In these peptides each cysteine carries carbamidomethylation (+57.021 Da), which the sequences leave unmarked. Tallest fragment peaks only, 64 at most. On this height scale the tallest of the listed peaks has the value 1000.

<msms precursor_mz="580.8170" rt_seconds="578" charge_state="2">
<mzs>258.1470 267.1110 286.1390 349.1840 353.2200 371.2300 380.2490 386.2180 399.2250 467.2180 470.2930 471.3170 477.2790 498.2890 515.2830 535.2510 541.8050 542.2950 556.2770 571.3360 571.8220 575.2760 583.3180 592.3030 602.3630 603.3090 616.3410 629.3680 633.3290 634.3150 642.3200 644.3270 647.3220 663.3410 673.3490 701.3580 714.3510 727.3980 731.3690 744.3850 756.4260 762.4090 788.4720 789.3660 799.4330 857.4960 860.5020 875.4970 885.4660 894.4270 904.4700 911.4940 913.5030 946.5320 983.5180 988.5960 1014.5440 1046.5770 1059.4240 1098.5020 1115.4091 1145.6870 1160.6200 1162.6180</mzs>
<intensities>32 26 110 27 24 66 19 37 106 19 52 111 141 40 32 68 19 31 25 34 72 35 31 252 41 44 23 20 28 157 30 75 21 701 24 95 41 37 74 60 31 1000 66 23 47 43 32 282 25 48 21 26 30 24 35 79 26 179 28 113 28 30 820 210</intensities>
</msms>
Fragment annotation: 258.1470 is a3+ | 286.1390 is b3+ | 371.2300 is a4+ | 399.2250 is b4+ | 470.2930 is a5+ | 477.2790 is y4+ | 498.2890 is b5+ | 571.8220 is precursor-H2O++ | 575.2760 is y5-NH3+ | 592.3030 is y5+ | 663.3410 is y6+ | 744.3850 is y7-H2O+ | 762.4090 is y7+ | 857.4960 is y8-H2O+ | 875.4970 is y8+ | 988.5960 is y9+ | 1160.6200 is precursor+
Suggested sequence: GDLIVADSSRK
Match confidence: very high, 99%
Chemical formula: C48H85N15O18
Explained intensity: 64%
Backbone bonds with an ion: 6 of 10
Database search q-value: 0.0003
Protein match: E3 ubiquitin-protein ligase TRIM32 (Trim32, Q8CH72)
Position in protein: 589-599
Measured neutral mass: 1159.619 Da

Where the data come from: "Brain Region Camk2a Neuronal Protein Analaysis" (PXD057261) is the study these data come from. Sample from Mus musculus. The sample: extract: BONCAT-labelled protein enrichment (DBCO beads). The peptides result from digestion with trypsin. Spectrometer: timsTOF Pro.